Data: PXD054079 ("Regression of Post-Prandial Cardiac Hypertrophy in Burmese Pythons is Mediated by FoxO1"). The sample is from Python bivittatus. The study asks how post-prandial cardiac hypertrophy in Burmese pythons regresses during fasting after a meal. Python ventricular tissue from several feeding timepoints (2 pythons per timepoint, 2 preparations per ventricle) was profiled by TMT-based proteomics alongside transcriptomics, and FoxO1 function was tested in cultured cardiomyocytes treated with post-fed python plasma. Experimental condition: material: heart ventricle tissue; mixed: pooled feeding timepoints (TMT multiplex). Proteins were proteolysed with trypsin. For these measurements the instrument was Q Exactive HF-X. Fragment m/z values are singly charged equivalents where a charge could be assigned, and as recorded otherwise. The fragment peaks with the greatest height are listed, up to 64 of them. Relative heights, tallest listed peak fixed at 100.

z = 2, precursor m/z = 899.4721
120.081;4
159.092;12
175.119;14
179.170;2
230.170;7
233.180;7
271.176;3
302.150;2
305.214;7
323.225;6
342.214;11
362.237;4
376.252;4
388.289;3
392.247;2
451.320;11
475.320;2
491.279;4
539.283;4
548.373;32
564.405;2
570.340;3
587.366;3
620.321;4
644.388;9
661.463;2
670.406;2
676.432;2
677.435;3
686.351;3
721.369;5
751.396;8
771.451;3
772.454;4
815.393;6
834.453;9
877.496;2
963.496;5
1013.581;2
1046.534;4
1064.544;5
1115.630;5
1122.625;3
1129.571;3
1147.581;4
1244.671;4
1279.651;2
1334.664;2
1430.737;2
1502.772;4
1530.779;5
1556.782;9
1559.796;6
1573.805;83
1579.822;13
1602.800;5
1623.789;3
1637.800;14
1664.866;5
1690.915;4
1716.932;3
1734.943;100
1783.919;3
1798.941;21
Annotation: 175.119: y1 +R; 587.366: y4 +WLL; 362.237: b1 +[TMTpro]-G; 491.279: b2 +E; 620.321: b3 +E; 721.369: b4 +T; 834.453: b5 +L; 963.496: b6 +E; 1064.544: b7 +T; 271.176: y2-NH3; 570.340: y4-NH3; 670.406: y5-CH4SO; 771.451: y6-CH4SO; 1013.581: y8-CH4SO; 1046.534: b7-H2O; 1147.581: b8-CH4SO; 159.092: imm(W); 305.214: whole tag
Possible peptides:
#1 [TMTpro]-GEETLETM[Oxidation]WLLR - 90%
PTMs: a TMTpro tag on the N-terminus and oxidation on M8; Chemical formula: C73[13C]7H129N17[15N]2O25S; Mass error: -0.4 ppm; Explained intensity: 18%; Backbone bonds with an ion: 9 of 11; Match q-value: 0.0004; Measured neutral mass: 1796.930 Da; Order not fixed by the main ion series: W9-L11